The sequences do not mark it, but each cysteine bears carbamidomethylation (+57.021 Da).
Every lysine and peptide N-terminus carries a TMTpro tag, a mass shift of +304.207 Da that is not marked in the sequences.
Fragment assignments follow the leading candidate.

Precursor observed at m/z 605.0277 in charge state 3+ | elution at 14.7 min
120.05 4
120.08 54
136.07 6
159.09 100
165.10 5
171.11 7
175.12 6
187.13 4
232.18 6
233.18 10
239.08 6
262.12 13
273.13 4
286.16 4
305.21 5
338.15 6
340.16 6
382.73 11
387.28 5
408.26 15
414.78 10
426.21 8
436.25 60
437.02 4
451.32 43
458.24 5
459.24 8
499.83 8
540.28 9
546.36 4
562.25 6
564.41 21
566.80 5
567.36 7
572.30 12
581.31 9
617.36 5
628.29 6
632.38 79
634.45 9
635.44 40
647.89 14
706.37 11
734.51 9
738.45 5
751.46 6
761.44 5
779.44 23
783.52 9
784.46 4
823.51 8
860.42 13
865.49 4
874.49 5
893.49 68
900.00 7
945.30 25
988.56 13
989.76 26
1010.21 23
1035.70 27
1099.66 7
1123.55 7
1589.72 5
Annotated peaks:
y1: 451.32
y2: 564.41
y3: 635.44
y4: 734.51
b1: 436.25
b3: 632.38
b4: 779.44
b5: 893.49
b4-H2O: 761.44
a1: 408.26
a5: 865.49
internal VA: 171.11
internal FN: 262.12
internal WV: 286.16
internal PVFN: 458.24
imm F: 120.08
imm W: 159.09
intact tag: 305.21
Peptide call: MPVFNWVALK, probability 0.99
Modified residues: only the fixed ones
Precursor mass error: -0.3 ppm
Intensity explained: 58%
Cleavages seen: 8 of 9
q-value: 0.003
Organism: Homo sapiens
Precursor neutral mass: 1812.061 Da

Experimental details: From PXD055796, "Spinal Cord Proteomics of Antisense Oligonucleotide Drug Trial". organism=Homo sapiens. Sample conditions: run type: fraction series; material: spinal cord tissue; extract: high-pH reversed-phase peptide fraction; fraction: 62. Protease: trypsin. Measured on Orbitrap Astral (HCD).